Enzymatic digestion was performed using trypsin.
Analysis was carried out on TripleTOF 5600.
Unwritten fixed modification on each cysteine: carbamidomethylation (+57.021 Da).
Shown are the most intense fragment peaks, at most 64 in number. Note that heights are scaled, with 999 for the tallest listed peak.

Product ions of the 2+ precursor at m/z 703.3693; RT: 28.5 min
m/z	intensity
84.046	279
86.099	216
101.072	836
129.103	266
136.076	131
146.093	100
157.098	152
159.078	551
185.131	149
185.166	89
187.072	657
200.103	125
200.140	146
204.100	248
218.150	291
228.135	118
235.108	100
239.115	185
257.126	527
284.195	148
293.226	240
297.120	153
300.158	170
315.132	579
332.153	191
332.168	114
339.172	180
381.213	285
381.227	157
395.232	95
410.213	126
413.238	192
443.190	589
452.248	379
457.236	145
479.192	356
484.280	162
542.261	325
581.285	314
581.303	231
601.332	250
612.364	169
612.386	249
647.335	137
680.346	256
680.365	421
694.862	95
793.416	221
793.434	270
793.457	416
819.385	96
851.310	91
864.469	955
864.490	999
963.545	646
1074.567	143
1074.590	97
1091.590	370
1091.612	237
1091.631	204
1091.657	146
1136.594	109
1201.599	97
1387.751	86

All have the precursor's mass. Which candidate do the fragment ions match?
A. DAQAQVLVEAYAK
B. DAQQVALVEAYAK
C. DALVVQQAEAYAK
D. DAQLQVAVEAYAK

DAQQVALVEAYAK, labeled B. Matched b and y ion counts: 9 for A, 13 for B, 6 for C and 8 for D.

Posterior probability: 0.99
Explained peaks: [(218.15, "y2"), (381.21, "y3"), (452.25, "y4"), (581.29, "y5"), (680.37, "y6"), (793.43, "y7"), (864.49, "y8"), (963.55, "y9"), (1091.61, "y10"), (187.07, "b2"), (315.13, "b3"), (443.19, "b4"), (542.26, "b5"), (129.10, "y1-H2O"), (200.14, "y2-H2O"), (332.17, "y6-NH3++"), (1074.59, "y10-NH3"), (601.33, "y11-H2O++"), (297.12, "b3-H2O"), (159.08, "a2"), (694.86, "prec-NH3++"), (200.10, "int AQ"), (228.14, "int QV"), (235.11, "int AY"), (257.13, "int QQ"), (284.20, "int VAL"), (300.16, "int VEA"), (413.24, "int ALVE"), (84.05, "immonium E-H2O"), (86.10, "immonium L/I"), (101.07, "immonium Q"), (136.08, "immonium Y")]